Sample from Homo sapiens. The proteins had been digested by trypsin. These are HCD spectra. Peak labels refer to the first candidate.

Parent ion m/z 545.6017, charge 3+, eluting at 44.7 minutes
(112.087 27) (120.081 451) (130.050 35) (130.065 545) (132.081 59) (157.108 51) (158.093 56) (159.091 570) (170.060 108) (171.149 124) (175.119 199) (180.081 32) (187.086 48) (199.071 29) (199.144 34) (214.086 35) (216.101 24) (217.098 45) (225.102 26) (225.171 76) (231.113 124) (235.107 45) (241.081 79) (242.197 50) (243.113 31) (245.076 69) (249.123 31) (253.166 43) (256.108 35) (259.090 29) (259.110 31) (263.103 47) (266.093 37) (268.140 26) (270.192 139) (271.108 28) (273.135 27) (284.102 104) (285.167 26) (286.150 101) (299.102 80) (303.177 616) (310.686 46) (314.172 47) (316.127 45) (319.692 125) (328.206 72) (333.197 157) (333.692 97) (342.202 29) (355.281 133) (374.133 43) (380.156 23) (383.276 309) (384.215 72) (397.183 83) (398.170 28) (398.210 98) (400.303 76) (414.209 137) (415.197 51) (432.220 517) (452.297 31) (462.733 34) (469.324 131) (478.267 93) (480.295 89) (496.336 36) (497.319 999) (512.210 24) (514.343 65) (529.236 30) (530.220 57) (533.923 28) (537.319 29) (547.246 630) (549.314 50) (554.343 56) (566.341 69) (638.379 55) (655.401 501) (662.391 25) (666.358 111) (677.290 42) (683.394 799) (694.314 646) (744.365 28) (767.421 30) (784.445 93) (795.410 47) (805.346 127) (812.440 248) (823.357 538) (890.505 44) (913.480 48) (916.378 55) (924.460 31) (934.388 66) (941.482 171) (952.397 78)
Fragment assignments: {"175.12": "y1", "303.18": "y2", "432.22": "y3", "547.25": "y4", "694.31": "y5", "823.36": "y6", "952.40": "y7", "270.19": "b2", "383.28": "b3", "497.32": "b4", "683.39": "b5", "342.20": "b5++", "812.44": "b6", "941.48": "b7", "157.11": "y1-H2O", "158.09": "y1-NH3", "285.17": "y2-H2O", "286.15": "y2-NH3", "414.21": "y3-H2O", "415.20": "y3-NH3", "529.24": "y4-H2O", "530.22": "y4-NH3", "677.29": "y5-NH3", "805.35": "y6-H2O", "934.39": "y7-H2O", "253.17": "b2-NH3", "480.30": "b4-NH3", "333.20": "b5-H2O++", "333.69": "b5-NH3++", "795.41": "b6-NH3", "398.21": "b6-NH3++", "924.46": "b7-NH3", "462.73": "b7-NH3++", "242.20": "a2", "355.28": "a3", "469.32": "a4", "655.40": "a5", "784.45": "a6", "235.11": "int(FD-CO)", "241.08": "int(EE-H2O)", "245.08": "int(DE)", "259.09": "int(EE)", "263.10": "int(FD)", "316.13": "int(WE)", "112.09": "imm. R-NH3", "120.08": "imm. F", "159.09": "imm. W"}
Hits:
  RLLNWEEFDEQR - 0.99
PTMs: none; Calculated monoisotopic mass: 1633.7849 Da; Precursor error: -1.0 ppm; Backbone bonds with an ion: 10 of 11; Species: Homo sapiens; Neutral mass: 1633.783 Da; Residues whose order the peaks leave open: R1-L2